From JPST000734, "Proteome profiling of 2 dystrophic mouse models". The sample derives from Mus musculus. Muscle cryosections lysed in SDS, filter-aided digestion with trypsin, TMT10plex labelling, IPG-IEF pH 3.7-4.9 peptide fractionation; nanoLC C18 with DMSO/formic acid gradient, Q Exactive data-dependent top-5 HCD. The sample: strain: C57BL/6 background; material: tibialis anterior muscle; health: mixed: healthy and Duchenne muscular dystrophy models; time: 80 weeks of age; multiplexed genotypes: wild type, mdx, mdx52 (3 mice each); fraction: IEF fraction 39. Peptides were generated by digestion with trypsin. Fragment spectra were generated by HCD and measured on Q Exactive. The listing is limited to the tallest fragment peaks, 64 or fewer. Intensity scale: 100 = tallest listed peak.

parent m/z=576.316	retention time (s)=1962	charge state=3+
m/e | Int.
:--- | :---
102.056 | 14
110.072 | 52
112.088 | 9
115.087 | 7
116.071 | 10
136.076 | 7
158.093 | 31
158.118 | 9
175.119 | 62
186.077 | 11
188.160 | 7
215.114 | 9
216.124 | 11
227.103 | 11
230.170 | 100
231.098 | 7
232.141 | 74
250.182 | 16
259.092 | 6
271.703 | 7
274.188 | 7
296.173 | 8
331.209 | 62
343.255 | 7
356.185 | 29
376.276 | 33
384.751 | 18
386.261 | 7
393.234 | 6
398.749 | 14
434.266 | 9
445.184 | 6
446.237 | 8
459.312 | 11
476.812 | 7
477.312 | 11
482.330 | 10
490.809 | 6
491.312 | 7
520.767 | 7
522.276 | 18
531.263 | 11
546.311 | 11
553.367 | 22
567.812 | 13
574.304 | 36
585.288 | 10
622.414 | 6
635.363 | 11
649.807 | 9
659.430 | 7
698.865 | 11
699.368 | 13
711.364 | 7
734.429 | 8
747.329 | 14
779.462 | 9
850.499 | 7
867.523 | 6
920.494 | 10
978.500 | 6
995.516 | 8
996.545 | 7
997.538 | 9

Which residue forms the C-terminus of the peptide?
Arginine, R.

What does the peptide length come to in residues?
14 residues.

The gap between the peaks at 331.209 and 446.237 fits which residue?
That is a gap of 115.028, so it matches aspartate (D) (residue mass 115.027).

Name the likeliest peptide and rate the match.
[TMT6plex]-LRAPEALGDEDGVR, confident, 99%

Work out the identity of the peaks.
102.056  imm. E
112.088  imm. R-NH3
158.093  y1-NH3
175.119  y1
230.170  tag ion
250.182  b2++
274.188  y2
331.209  y3
343.255  b1
398.749  b5++
434.266  b6++
446.237  y4
482.330  b2-NH3
490.809  b7++
491.312  b7++ 13C
553.367  b3-NH3
698.865  b11++
699.368  b11++ 13C
747.329  y7
779.462  b5-NH3
850.499  b6-NH3
867.523  b6

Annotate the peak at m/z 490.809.
The peak at m/z 490.809 is the ion b7++, which here means the first 7 residues (LRAPEAL), charge 2+.